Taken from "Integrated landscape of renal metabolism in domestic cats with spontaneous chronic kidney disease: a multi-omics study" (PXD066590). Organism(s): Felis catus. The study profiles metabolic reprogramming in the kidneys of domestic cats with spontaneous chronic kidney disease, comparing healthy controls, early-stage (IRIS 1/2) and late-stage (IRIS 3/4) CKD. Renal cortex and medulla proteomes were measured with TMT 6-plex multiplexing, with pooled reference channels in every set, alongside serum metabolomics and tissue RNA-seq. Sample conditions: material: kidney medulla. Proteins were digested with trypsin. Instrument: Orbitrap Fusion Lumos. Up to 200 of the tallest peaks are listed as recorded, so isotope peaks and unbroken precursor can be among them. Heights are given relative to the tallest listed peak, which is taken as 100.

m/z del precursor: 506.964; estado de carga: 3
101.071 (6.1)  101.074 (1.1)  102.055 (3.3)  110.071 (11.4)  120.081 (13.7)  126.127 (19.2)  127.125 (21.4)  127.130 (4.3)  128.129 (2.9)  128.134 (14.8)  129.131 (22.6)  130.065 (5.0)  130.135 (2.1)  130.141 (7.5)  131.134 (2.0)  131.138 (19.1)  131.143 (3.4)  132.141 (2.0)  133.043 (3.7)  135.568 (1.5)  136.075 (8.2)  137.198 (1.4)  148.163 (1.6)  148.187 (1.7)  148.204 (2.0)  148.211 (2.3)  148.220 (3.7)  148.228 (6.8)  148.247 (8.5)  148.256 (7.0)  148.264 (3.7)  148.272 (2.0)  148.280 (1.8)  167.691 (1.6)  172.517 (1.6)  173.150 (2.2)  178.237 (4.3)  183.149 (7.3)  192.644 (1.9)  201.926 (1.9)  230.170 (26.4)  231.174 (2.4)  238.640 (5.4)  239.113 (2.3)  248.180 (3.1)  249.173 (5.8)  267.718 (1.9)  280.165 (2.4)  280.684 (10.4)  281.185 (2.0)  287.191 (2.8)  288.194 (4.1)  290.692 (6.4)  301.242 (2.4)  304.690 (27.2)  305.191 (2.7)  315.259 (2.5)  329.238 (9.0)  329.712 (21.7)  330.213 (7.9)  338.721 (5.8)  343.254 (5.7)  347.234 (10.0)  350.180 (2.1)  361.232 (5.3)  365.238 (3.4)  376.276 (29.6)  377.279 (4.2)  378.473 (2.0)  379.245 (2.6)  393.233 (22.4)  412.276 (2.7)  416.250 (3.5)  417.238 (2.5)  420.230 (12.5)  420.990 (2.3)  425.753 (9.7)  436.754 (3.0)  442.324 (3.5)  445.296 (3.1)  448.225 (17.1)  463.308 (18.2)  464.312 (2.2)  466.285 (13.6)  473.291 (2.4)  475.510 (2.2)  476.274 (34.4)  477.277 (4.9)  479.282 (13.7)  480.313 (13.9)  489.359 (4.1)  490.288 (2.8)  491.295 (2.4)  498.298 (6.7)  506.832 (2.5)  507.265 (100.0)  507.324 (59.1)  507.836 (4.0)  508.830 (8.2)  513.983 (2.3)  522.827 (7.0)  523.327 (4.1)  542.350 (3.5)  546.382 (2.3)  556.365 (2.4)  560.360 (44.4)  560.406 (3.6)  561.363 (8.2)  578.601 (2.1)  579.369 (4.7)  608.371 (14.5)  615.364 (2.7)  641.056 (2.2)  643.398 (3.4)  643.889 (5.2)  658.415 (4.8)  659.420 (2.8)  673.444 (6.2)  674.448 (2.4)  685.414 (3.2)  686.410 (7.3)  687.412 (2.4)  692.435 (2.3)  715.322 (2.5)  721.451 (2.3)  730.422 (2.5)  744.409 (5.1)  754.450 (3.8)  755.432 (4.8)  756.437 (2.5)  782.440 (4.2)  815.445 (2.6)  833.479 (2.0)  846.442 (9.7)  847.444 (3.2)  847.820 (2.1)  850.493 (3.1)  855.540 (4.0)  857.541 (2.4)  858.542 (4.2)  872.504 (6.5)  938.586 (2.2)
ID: (tmt)-VM(ox)PIC(cam)LPSK(tmt)
Confidence: 0.99
Close rivals: n/a
Mods: a TMT 6/10/11-plex tag on the N-terminus, oxidation on M2, carbamidomethylation on C5 and a TMT 6/10/11-plex tag on K9
Formula: C62[13C]8H121N13[15N]2O17S2
Intensity explained: 36%
Measured neutral mass: 1517.870 Da
Marked peaks: 126.127: tag reporter | 127.125: tag reporter | 127.130: tag reporter | 128.129: tag reporter | 128.134: tag reporter | 129.131: tag reporter | 130.135: tag reporter | 130.141: tag reporter | 131.134: tag reporter | 131.138: tag reporter | 131.143: tag reporter | 132.141: tag reporter isotope | 133.043: immonium C(cam) | 230.170: intact tag | 231.174: intact tag isotope | 280.684: y3++ | 281.185: y3++ isotope | 301.242: a1+ | 329.238: b1+ | 376.276: y1+ | 377.279: y1+ isotope | 412.276: b2-CH4SO+ | 417.238: y5++ | 445.296: y2-H2O+ | 463.308: y2+ | 464.312: y2+ isotope | 476.274: b2+ | 477.277: b2+ isotope | 542.350: y3-H2O+ | 560.360: y3+ | 561.363: y3+ isotope | 658.415: a4+ | 659.420: a4+ isotope | 673.444: y4+ | 674.448: y4+ isotope | 686.410: b4+ | 687.412: b4+ isotope | 782.440: b5-CH4SO+ | 833.479: y5+ | 846.442: b5+ | 847.444: b5+ isotope